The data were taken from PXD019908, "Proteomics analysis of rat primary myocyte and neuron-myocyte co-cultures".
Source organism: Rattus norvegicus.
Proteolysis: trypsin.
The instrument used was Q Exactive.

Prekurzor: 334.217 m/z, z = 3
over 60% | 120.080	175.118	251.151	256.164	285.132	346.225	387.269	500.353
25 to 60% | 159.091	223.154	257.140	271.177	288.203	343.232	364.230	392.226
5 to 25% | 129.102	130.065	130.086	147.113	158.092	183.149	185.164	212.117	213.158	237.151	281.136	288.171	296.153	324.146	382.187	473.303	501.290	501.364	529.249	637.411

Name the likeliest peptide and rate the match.
HILHLVLR (0.99)

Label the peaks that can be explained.
175.118 y1, 288.203 y2, 387.269 y3, 500.353 y4, 637.411 y5, 251.151 b2, 364.230 b3, 501.290 b4, 158.092 y1-NH3, 271.177 y2-NH3, 346.225 b3-H2O, 223.154 a2, 185.164 int LV-CO, 213.158 int LV

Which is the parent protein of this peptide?
Endosomal/lysosomal proton channel TMEM175 (Tmem175, Q6AY05), residues 181 to 188.

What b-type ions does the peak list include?
b2, b3 and b4.

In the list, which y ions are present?
y1, y2, y3, y4 and y5.

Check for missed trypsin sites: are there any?
No.